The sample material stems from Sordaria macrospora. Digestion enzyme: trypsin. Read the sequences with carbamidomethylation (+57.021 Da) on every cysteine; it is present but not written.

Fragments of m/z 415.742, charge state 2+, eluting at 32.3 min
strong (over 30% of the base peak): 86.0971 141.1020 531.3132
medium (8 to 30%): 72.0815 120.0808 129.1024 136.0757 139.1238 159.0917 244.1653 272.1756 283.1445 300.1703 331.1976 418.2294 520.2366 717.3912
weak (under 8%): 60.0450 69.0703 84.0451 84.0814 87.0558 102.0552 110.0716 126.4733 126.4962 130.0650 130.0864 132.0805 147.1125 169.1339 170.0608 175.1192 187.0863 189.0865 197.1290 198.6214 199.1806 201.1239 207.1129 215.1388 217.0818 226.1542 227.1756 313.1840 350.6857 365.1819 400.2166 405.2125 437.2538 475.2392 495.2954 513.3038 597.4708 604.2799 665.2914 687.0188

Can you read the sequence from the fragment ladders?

Charge 2+ and m/z 415.742 put the neutral mass of the precursor at 829.469 Da.

y series, C-terminal residue first, counted from water plus a proton (19.018):
y1 147.1125: +128.0947 = K
y2 244.1653: +97.0528 = P
y3 331.1976: +87.0323 = S
y4 418.2294: +87.0318 = S
y5 531.3132: +113.0838 = L/I
Step from the final y ion to the whole peptide (MH+): 299.16 = tentatively L/I + W, order unknown

These singly charged ions give only part of the sequence: <299.16>LSSPK. Each L may be isoleucine.

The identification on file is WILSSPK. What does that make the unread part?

Gap 299.16 -> WI (299.163)
Its calculated mass is 829.470 Da, and the precursor gives 829.469.

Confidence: 99%
Fragment ions:
60.0450: immonium S
84.0814: immonium K-17
86.0971: immonium L/I
129.1024: y1-18
130.0864: y1-17
147.1125: y1
159.0917: immonium W
199.1806: IL-28 internal
201.1239: LS internal
226.1542: y2-18
227.1756: IL internal
244.1653: y2
272.1756: a2
300.1703: b2
313.1840: y3-18
331.1976: y3
400.2166: y4-18
418.2294: y4
513.3038: y5-18
531.3132: y5